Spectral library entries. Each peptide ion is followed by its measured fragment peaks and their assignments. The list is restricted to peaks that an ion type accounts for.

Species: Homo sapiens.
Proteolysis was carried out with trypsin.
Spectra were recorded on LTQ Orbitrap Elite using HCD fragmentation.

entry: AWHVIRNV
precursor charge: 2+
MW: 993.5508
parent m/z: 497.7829
m/z | rel. int. | Annotation
600.381 | 100 | y5+
737.442 | 88 | y6+
369.222 | 88 | y6++
501.313 | 64 | y4+
395.181 | 30 | b3+
230.129 | 25 | a2+
209.139 | 18 | int HV-CO
388.228 | 16 | y3+
237.132 | 14 | int HV
258.123 | 12 | b2+
$$$$
Conf.: confident

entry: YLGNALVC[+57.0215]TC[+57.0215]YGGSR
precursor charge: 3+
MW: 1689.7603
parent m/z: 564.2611
m/z | rel. int. | Annotation
136.075 | 100 | imm Y
539.257 | 76 | y5+
376.193 | 61 | y4+
800.331 | 60 | y7+
133.043 | 55 | imm C(cam)
699.287 | 50 | y6+
960.366 | 50 | y8+
249.159 | 44 | a2+
519.255 | 26 | b5+
243.108 | 22 | int GNA
1059.424 | 17 | y9+
356.193 | 16 | int LGNA
615.312 | 14 | b6-NH3+
632.339 | 14 | b6+
474.233 | 13 | int LVC[+57.0215]T
502.227 | 13 | b5-NH3+
277.155 | 13 | b2+
175.119 | 10 | y1+
172.072 | 10 | int GN
262.085 | 9 | int C[+57.0215]T
319.171 | 8 | y3+
604.341 | 8 | a6+
714.376 | 7 | b7-NH3+
522.231 | 7 | y5-NH3+
491.259 | 6 | a5+
448.217 | 6 | b4+
185.164 | 6 | int LV-CO
942.358 | 6 | y8-H2O+
359.167 | 6 | y4-NH3+
158.092 | 5 | y1-NH3+
234.091 | 5 | int C[+57.0215]T-CO
682.264 | 5 | y6-NH3+
260.105 | 4 | int VC[+57.0215]
285.154 | 4 | int LGN
350.146 | 4 | y6++
185.128 | 4 | int AL
213.159 | 3 | int LV
480.689 | 3 | y8++
$$$$
Conf.: confident